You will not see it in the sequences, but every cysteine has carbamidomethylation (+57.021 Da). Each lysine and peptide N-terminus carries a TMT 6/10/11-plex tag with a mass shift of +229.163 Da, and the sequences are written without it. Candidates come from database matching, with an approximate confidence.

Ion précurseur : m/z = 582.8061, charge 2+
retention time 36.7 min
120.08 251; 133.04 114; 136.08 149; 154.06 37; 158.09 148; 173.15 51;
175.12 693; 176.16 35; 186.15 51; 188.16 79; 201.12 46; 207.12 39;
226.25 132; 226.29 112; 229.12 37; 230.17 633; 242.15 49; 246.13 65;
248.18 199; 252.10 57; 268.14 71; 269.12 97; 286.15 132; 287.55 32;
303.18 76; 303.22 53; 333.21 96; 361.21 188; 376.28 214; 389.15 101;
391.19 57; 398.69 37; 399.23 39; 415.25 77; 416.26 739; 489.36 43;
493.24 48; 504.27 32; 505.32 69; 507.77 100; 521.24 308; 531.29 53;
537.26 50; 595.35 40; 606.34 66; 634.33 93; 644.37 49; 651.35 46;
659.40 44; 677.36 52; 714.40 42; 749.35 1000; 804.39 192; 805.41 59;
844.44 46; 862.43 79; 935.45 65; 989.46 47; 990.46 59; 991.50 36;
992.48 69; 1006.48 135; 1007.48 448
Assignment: MCIDIQR 99%
Mods: only the fixed ones
Formula: C45[13C]4H86N13[15N]O14S2
Share of listed intensity explained: 56%
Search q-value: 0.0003
Protein's organism: Homo sapiens
Residues whose order the peaks leave open: none
Peaks accounted for: 175.12 = y1, 303.18 = y2, 416.26 = y3, 531.29 = y4, 644.37 = y5, 361.21 = b1, 521.24 = b2, 634.33 = b3, 749.35 = b4, 862.43 = b5, 158.09 = y1-NH3, 286.15 = y2-NH3, 399.23 = y3-NH3, 333.21 = a1, 493.24 = a2, 201.12 = int. ID-CO, 229.12 = int. ID, 242.15 = int. IQ, 389.15 = int. CID, 133.04 = imm(C(cam)), 230.17 = tag ion

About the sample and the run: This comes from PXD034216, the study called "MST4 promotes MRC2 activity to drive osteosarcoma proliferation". The sample was taken from Homo sapiens. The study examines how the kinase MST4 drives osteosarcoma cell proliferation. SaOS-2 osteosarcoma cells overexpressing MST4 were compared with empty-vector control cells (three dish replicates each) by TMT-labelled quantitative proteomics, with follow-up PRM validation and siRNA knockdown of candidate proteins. Sample details: strain: SaOS-2; material: osteosarcoma cells; tmt mix: MST4 overexpression and empty vector control, three replicates each. Enzyme used for proteolysis: trypsin. Note that the data were acquired on Orbitrap Fusion with HCD fragmentation.